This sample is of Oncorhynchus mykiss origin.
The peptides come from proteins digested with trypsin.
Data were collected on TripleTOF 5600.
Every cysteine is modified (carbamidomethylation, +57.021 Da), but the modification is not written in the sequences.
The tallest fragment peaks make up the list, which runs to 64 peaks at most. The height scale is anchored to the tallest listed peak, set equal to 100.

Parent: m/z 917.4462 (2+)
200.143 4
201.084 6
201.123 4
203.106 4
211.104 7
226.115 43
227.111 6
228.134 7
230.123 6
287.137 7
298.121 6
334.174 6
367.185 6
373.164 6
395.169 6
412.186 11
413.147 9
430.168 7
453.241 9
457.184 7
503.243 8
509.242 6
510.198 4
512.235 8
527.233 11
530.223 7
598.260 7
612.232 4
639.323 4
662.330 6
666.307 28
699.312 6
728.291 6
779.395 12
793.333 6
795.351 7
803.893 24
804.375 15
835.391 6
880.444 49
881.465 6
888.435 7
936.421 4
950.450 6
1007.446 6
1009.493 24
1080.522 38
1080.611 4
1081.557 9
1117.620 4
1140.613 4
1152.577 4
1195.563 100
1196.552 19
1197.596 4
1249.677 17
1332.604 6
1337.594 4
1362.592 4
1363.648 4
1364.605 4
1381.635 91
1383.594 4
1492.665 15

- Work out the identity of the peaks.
  y5	666.307
y6 +L	779.395
y7 +T	880.444
y8 +E	1009.493
y9 +A	1080.522
y10 +D	1195.563
y11 +W	1381.635
y13^2 +PQ	803.893
b2 +LN	228.134
b4 +PQ	453.241
b5 +W	639.323
y11-H2O	1363.648
y11-NH3	1364.605
y12-NH3	1492.665
y13-NH3^2	795.351
b2-NH3	211.104
b8-H2O	936.421
a2	200.143
int. AE	201.084
int. QWD	430.168
int. PQWDA	598.260

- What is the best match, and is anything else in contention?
    LNPQWDAETLYQEAR (99%)

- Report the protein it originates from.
  Myeloid-specific peroxidase (LOC110509901, A0A8C7V2M0), residues 468 to 482; number of other genes with the same peptide: 1.

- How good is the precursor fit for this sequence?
  The error is +4.6 ppm, given a calculated m/z of 917.4419.